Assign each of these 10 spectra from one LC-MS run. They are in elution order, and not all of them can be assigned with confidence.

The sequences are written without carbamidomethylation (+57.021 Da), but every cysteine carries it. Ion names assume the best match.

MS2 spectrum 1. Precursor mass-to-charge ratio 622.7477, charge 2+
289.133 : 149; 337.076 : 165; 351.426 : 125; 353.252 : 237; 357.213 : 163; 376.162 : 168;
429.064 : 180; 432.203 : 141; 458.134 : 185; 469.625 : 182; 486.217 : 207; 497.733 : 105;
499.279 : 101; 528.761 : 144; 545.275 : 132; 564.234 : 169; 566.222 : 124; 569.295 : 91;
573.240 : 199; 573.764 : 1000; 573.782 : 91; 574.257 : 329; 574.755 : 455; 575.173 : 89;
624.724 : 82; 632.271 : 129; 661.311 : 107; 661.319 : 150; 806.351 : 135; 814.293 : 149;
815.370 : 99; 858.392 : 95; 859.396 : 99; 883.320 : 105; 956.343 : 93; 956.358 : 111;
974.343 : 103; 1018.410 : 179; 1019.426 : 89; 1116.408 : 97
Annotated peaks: 432.203: y3 +CPR, 661.311: y5 +TQ, 956.358: y7 +S[Phospho]Q, 1116.408: y8 +C, 289.133: b2 +KC, 858.392: y7-H3PO4, 1018.410: y8-H3PO4, 486.217: b4-H3PO4, 573.764: prec-H3PO4 2+, 859.396: y7-H3PO4 iso1
Best match: KCS[Phospho]QTQCPR (confidence 0.95); alternatively KCSQT[Phospho]QCPR (confidence 0.05)
Modified residues: phosphorylation on S3
Precursor mass error: -2.4 ppm
Backbone bonds with an ion: 4 of 8

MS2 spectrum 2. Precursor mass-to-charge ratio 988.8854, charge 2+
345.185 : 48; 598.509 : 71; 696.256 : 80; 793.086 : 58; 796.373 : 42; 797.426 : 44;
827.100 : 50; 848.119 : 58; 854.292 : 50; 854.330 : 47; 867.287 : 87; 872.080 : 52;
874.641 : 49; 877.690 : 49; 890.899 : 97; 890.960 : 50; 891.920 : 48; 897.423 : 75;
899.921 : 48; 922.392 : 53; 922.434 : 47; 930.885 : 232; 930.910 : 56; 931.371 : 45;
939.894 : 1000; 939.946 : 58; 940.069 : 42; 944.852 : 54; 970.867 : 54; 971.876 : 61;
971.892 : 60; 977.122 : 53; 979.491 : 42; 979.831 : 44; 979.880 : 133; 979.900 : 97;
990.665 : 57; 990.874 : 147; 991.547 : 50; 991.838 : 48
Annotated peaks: 796.373: y8, 897.423: y9 +T, 345.185: b3 +SRT, 696.256: y13-NH3 2+, 854.292: b8-H3PO4, 939.894: prec-H3PO4 2+, 979.880: prec-H2O 2+
Best match: SRTGS[Phospho]ESS[Phospho]QTGTSTTSSR (confidence 0.10); alternatively S[Phospho]RTGSESS[Phospho]QTGTSTTSSR (confidence 0.10); alternatively SRTGSES[Phospho]S[Phospho]QTGTSTTSSR (confidence 0.05); alternatively SRTGS[Phospho]ES[Phospho]SQTGTSTTSSR (confidence 0.05)

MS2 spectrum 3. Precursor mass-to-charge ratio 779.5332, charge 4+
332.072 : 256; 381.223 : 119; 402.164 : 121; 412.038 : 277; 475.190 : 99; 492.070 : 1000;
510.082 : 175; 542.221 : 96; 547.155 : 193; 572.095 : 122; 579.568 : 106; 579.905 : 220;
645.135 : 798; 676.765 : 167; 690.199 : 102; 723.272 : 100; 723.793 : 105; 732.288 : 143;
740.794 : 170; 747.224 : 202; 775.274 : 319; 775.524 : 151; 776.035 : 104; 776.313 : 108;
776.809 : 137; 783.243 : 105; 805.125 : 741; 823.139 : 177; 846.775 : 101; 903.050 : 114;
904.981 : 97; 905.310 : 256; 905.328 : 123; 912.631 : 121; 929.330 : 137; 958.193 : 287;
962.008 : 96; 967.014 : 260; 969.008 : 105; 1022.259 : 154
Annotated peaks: -
Best match: not identified

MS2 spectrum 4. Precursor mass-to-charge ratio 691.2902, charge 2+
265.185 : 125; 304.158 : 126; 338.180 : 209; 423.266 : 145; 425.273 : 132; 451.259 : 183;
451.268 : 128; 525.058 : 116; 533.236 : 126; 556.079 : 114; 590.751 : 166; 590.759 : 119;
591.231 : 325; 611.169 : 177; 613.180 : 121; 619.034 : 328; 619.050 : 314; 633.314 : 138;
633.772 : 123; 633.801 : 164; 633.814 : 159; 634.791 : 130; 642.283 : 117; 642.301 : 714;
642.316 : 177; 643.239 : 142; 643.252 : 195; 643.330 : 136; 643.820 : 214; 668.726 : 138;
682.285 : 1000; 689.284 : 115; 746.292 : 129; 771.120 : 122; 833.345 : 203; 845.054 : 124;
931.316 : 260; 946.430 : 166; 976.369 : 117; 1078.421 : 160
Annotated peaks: 304.158: y2 +ER, 931.316: y9, 591.231: y11 2+ +HL, 338.180: b3 +ISH, 451.268: b4 +L, 1078.421: b11, 689.284: y7-H3PO4, 746.292: y8-H3PO4, 833.345: y9-H3PO4, 946.430: y10-H3PO4, 642.301: prec-H3PO4 2+, 682.285: prec-H2O 2+
Best match: ISHLSGSGS[Phospho]GDER (confidence 0.55); alternatively ISHLSGS[Phospho]GSGDER (confidence 0.40)

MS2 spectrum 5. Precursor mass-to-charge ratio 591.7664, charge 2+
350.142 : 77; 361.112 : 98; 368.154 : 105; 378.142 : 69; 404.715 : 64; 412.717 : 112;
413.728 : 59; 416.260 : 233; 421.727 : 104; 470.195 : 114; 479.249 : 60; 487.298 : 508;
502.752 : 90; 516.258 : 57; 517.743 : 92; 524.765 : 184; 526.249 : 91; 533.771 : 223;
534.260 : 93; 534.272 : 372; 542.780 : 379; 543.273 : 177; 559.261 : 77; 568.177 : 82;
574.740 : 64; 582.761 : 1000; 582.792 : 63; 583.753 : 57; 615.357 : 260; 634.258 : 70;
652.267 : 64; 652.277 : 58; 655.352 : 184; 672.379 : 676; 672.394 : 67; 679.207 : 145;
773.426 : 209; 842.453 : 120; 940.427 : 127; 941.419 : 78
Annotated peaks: 416.260: y3 +QIR, 487.298: y4 +A, 615.357: y5 +Q, 672.379: y6 +G, 773.426: y7 +T, 940.427: y8 +S[Phospho], 568.177: b5, 655.352: y6-NH3, 842.453: y8-H3PO4, 421.727: y8-H3PO4 2+, 470.195: b5-H3PO4, 679.207: b6-NH3, 542.780: prec-H3PO4 2+, 582.761: prec-H2O 2+
Best match: QNS[Phospho]TGQAQIR (confidence 0.99)
Modified residues: phosphorylation on S3
Precursor mass error: -0.6 ppm
Backbone bonds with an ion: 6 of 9

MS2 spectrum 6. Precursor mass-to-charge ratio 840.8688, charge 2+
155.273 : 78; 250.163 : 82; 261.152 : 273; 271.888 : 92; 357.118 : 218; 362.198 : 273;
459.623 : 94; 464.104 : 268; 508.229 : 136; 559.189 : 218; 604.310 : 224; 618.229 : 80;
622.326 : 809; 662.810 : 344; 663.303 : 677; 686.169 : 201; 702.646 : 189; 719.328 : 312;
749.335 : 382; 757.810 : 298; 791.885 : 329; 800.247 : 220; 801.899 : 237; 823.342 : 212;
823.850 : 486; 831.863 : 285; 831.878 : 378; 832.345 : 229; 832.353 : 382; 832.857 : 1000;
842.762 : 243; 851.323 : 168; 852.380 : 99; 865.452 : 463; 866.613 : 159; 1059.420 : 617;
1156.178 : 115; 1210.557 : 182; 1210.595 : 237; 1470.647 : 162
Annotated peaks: 261.152: y2 +NK, 362.198: y3 +T, 622.326: y5 +PY, 865.452: y7 +SR, 1210.557: y10 +SEE, 662.810: y11 2+ +N, 357.118: b2 +LY[Phospho], 1059.420: b8, 604.310: y5-H2O, 791.885: prec-H3PO4 2+, 831.863: prec-H2O 2+, 832.353: prec-NH3 2+
Best match: LY[Phospho]NSEESRPYTNK (confidence 0.99)
Modified residues: phosphorylation on Y2
Precursor mass error: +2.3 ppm
Backbone bonds with an ion: 6 of 12

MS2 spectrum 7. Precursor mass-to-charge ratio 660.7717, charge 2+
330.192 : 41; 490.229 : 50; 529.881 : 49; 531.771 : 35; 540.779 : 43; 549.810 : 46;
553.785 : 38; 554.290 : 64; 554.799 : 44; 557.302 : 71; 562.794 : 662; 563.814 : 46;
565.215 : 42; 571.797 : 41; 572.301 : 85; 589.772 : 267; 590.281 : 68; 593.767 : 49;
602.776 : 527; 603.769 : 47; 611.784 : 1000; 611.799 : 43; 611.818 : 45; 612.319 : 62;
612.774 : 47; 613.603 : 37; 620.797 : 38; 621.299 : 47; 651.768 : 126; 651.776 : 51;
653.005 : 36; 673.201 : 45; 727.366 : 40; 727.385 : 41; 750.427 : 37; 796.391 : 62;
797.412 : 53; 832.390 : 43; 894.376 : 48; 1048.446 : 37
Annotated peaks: 557.302: b5, 565.215: y5-H3PO4, 727.366: b7-H3PO4, 894.376: b8-H3PO4, 1048.446: b10-H3PO4, 611.784: prec-H3PO4 2+, 651.768: prec-H2O 2+
Best match: RTDALTS[Phospho]S[Phospho]PGR (confidence 0.90); alternatively RTDALT[Phospho]SS[Phospho]PGR (confidence 0.10)
Modified residues: phosphorylation on S7 and phosphorylation on S8
Precursor mass error: +1.2 ppm
Backbone bonds with an ion: 1 of 10

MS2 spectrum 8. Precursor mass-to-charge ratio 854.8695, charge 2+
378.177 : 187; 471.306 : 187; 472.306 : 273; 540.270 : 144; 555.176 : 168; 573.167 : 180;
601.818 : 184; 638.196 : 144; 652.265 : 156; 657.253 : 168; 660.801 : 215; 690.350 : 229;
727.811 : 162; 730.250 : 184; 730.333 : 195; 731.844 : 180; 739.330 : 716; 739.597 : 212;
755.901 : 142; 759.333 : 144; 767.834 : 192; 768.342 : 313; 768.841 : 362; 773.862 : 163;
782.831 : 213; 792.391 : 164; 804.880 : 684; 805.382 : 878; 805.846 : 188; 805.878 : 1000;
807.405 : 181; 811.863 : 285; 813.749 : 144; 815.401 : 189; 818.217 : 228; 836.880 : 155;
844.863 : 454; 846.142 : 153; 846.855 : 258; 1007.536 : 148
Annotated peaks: 471.306: y4, 739.330: y13 2+, 767.834: b15 2+, 759.333: y14-NH3 2+, 805.878: prec-H3PO4 2+, 768.342: b15 2+ iso1, 768.841: b15 2+ iso2
Best match: SSGPY[Phospho]GGGGQYFAKPR (confidence 0.45); alternatively SSGPYGGGGQY[Phospho]FAKPR (confidence 0.10)

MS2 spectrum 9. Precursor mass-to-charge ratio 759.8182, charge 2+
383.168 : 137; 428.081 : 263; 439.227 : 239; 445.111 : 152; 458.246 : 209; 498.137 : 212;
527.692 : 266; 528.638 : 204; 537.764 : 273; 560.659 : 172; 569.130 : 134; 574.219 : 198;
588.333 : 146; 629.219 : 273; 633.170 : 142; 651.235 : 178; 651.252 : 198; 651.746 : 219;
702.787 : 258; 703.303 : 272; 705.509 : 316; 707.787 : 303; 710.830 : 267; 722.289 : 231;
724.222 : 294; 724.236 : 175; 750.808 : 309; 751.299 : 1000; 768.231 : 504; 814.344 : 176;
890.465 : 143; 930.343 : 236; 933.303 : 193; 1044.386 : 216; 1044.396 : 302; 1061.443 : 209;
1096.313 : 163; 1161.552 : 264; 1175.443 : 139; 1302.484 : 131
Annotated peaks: 588.333: y5, 537.764: y9 2+, 1161.552: y10 +S, 702.787: y11 2+ +Y[Phospho], 445.111: b3 +NY[Phospho]S, 768.231: b6 +ADH, 1044.386: b8 +YL, 651.252: b10 2+ +QE, 428.081: b3-NH3, 498.137: b4-H2O, 710.830: prec-H3PO4 2+, 750.808: prec-H2O 2+, 751.299: prec-NH3 2+
Best match: NY[Phospho]SADHYLQEAK (confidence 0.99)
Modified residues: phosphorylation on Y2
Precursor mass error: +2.0 ppm
Backbone bonds with an ion: 7 of 11

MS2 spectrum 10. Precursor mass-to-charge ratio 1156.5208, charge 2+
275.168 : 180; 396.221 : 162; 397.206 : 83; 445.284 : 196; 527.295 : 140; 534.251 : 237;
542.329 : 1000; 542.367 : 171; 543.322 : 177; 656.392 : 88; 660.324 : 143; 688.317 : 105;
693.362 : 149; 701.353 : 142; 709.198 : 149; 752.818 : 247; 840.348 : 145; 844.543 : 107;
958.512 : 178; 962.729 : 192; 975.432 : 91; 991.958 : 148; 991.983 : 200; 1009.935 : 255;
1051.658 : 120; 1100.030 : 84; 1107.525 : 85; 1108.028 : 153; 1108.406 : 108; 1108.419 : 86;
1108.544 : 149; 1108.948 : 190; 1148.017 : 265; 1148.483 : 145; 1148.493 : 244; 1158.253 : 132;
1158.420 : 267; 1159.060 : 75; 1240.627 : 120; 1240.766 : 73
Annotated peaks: 275.168: y2 +QK, 542.329: y5 +PGI, 958.512: y9, 534.251: b4, 1009.935: y18-NH3 2+, 1107.525: prec-H3PO4 2+, 396.221: PGIQ internal, 1108.028: prec-H3PO4 2+ iso1
Best match: YLQEEENS[Phospho]PPSDSTIPGIQK (confidence 0.75); alternatively YLQEEENSPPS[Phospho]DSTIPGIQK (confidence 0.10)

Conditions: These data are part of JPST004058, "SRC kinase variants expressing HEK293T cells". Origin (species): Homo sapiens. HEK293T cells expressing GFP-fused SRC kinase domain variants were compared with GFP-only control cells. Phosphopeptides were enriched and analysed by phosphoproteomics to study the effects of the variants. Experimental condition: strain: HEK293T; material: cell lysate; extract: TiO2 phosphopeptide enrichment. The proteins were cleaved with trypsin.